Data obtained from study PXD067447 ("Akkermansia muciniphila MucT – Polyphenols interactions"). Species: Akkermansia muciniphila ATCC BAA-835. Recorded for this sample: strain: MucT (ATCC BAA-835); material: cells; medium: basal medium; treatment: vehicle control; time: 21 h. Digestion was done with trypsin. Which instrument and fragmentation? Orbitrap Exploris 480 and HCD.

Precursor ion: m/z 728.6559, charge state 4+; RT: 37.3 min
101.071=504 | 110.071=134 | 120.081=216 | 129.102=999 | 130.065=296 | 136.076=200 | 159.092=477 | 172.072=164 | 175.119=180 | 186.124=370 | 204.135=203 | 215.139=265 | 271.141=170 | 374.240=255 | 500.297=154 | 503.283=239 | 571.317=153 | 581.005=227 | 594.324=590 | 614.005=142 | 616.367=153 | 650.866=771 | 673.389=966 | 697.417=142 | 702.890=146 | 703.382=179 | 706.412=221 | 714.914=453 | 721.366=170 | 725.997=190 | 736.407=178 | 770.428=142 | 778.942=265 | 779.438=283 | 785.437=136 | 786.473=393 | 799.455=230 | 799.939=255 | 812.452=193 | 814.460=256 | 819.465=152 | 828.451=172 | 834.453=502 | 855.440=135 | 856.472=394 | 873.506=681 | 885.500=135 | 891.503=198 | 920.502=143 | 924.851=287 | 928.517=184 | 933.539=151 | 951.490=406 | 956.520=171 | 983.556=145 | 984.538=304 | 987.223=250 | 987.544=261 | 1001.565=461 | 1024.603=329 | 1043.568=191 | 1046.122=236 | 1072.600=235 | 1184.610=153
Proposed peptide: LTGKPLSDLVKATSWNQAQSLGLEGLGK (prob. 99%)
Formula: C129H215N35O41; Monoisotopic mass: 2910.5815 Da; Precursor error: +4.5 ppm; Backbone bonds with an ion: 15 of 27; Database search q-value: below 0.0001; Protein match: N-acetylglucosamine-6-phosphate deacetylase (Amuc_0948, B2UQP5); Residues: 324-351; Precursor neutral mass: 2910.594 Da; Stretches of unproven order: L1-T2, G3-D8, L9-V10, K11-S14, G25-L26, G27-K28
Annotation: 204.135 [y2], 374.240 [y4], 503.283 [y5], 616.367 [y6], 673.389 [y7], 786.473 [y8], 873.506 [y9], 1001.565 [y10], 1072.600 [y11], 215.139 [b2], 812.452 [b8], 1024.603 [b10], 706.412 [b14²⁺], 799.455 [b15²⁺], 856.472 [b16²⁺], 571.317 [b16³⁺], 920.502 [b17²⁺], 614.005 [b17³⁺], 129.102 [y1-H2O], 186.124 [y2-H2O], 983.556 [y10-H2O], 984.538 [y10-NH3], 101.071 [imm. Q], 159.092 [imm. W]